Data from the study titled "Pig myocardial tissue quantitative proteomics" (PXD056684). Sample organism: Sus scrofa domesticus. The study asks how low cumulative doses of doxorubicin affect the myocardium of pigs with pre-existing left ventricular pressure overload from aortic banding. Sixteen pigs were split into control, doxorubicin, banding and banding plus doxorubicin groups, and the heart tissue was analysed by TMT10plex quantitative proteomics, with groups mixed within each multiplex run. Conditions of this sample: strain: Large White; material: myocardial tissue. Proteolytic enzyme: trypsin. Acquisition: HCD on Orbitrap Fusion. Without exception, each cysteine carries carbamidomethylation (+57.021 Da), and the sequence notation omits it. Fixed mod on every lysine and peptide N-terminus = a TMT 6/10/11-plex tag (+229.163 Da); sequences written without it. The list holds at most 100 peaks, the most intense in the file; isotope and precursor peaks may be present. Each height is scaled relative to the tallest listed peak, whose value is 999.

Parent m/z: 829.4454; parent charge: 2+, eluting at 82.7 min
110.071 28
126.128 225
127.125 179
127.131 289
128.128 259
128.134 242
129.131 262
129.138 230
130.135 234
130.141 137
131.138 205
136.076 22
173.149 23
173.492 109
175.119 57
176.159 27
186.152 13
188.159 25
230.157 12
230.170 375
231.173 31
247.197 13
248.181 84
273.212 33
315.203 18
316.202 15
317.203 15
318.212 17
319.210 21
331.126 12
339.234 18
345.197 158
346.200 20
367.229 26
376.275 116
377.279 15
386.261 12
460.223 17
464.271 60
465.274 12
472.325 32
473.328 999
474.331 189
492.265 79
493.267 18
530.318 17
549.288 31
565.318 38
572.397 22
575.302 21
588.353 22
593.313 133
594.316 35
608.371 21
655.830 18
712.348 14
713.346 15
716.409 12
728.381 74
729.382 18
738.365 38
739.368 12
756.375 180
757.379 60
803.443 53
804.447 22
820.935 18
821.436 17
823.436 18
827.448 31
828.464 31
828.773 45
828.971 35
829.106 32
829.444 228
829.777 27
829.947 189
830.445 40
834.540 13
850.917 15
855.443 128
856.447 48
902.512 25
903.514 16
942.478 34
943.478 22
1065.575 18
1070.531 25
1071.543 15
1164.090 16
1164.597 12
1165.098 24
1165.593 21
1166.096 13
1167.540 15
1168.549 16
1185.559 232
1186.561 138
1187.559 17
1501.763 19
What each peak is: y2 = 473.328; intact tag = 230.170; reporter = 127.131; reporter = 129.131; reporter = 128.128; reporter = 128.134; reporter = 130.135; b8 = 1185.559; reporter = 129.138; parent++ = 829.444; reporter = 126.128; reporter = 131.138; y2 isotope = 474.331; parent++ isotope = 829.947; b4 = 756.375; reporter = 127.125; b1 = 345.197; b8 isotope = 1186.561; reporter = 130.141; b3 = 593.313; b5 = 855.443; y1 = 376.275; b2 = 492.265; a4 = 728.381; a2 = 464.271; b4 isotope = 757.379; y5 = 803.443; b5 isotope = 856.447; parent++ 2nd isotope = 830.445; a3 = 565.318; b4-H2O = 738.365; b3 isotope = 594.316; b6 = 942.478; a5 = 827.448; intact tag isotope = 231.173; b7 = 1070.531; y6 = 902.512; immonium Y = 136.076; y5 isotope = 804.447; b6 isotope = 943.478; y3 = 588.353; b3-H2O = 575.302; b1 isotope = 346.200; a4 isotope = 729.382; b2 isotope = 493.267; y7 = 1065.575; parent-NH3++ = 820.935; parent-NH3++ isotope = 821.436; b8 2nd isotope = 1187.559; b8-H2O isotope = 1168.549; y6 isotope = 903.514; y1 isotope = 377.279; b8-H2O = 1167.540; b7 isotope = 1071.543; a1 = 317.203; a2 isotope = 465.274; y4 = 716.409; internal SQD = 331.126; b4-H2O isotope = 739.368
Candidate: DFTYVSQDPK 0.99
Mods: only the fixed ones | Chemical formula: C70[13C]8H118N14[15N]2O23 | Precursor error: -0.1 ppm | Intensity explained: 86% | Backbone bonds with an ion: 9 of 9 | Source protein: Trifunctional enzyme subunit beta, mitochondrial (HADHB, A0A8D1ME30) | Species: Sus scrofa | Neutral mass: 1656.876 Da | Order not shown by the fragments: none